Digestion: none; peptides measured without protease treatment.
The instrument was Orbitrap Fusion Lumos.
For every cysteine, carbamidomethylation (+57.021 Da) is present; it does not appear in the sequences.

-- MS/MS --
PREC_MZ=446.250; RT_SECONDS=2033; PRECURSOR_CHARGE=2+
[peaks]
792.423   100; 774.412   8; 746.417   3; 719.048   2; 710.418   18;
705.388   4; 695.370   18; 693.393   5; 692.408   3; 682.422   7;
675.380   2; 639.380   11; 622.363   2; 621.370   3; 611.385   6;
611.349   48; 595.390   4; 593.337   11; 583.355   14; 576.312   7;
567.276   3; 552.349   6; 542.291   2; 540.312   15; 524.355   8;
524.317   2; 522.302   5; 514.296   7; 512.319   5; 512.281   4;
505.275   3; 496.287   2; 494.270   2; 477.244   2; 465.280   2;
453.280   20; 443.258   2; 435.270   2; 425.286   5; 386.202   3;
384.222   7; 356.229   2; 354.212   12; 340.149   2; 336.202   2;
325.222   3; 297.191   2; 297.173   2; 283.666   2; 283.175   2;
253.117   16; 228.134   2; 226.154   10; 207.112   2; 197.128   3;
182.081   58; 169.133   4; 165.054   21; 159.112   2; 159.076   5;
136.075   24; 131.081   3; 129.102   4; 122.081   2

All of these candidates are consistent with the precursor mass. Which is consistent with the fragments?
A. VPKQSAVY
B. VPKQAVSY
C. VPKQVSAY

Option C, VPKQVSAY. The b and y ions that match come to 10 for A, 9 for B and 12 for C.

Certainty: 0.99
Peaks accounted for:
y7	792.423
y1	182.081
internal-PKQVSA	611.349
Y immonium	136.075
b4	453.280
y6	695.370
b7	710.418
y2	253.117
internal-PKQVS	540.312
internal-PKQ	354.212
b6	639.380
internal-PK	226.154
y7-H2O	774.412
a5	524.355
a7	682.422
a6	611.385
b5	552.349
internal-SA	159.076
b7-NH3	693.393
a4	425.286
a2	169.133
b6-H2O	621.370
b7-H2O	692.408
b2	197.128
b3	325.222
internal-QVSA	386.202
y5	567.276
internal-SA-CO	131.081
y3	340.149
internal-KQVS	443.258
internal-QV	228.134
internal-KQV	356.229
b4-H2O	435.270